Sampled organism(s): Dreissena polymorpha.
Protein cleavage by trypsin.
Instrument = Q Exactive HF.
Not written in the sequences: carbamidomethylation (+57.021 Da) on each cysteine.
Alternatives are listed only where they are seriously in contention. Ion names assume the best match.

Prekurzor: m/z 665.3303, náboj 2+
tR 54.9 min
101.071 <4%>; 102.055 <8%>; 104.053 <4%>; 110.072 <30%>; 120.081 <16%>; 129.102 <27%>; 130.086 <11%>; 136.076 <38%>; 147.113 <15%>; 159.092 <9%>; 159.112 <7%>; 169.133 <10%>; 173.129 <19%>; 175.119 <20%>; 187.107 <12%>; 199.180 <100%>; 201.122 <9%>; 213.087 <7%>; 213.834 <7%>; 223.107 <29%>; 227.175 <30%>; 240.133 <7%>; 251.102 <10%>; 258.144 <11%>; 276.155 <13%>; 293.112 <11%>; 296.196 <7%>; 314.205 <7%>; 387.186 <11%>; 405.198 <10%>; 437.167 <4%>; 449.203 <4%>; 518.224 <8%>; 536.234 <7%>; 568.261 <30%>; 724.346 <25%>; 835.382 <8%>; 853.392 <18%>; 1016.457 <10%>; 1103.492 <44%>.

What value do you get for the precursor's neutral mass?
Evaluating 2 × (m/z − 1.00728) gives 1328.646 Da.

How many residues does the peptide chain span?
Its length is 11 residues.

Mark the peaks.
y1 at 147.113, y2 at 276.155, y3 at 405.198, y4 at 568.261, y6 at 724.346, y7 at 853.392, y8 at 1016.457, y9 at 1103.492, b2 at 227.175, b3 at 314.205, y1-H2O at 129.102, y1-NH3 at 130.086, y2-H2O at 258.144, y3-H2O at 387.186, y7-H2O at 835.382, b3-H2O at 296.196, a2 at 199.180, int LS-CO at 173.129, int LS at 201.122, int SY-CO at 223.107, int SY at 251.102, int YE at 293.112, int SYEG at 437.167, int YEGV at 449.203, immonium E at 102.055, immonium Y at 136.076

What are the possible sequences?
LLSYEGVYEEK
Estimated confidence: 99%

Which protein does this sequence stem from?
Uncharacterized protein (DPMN_036581, A0A9D4RNZ0), residues 206 to 216.

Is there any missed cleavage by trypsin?
Zero missed sites.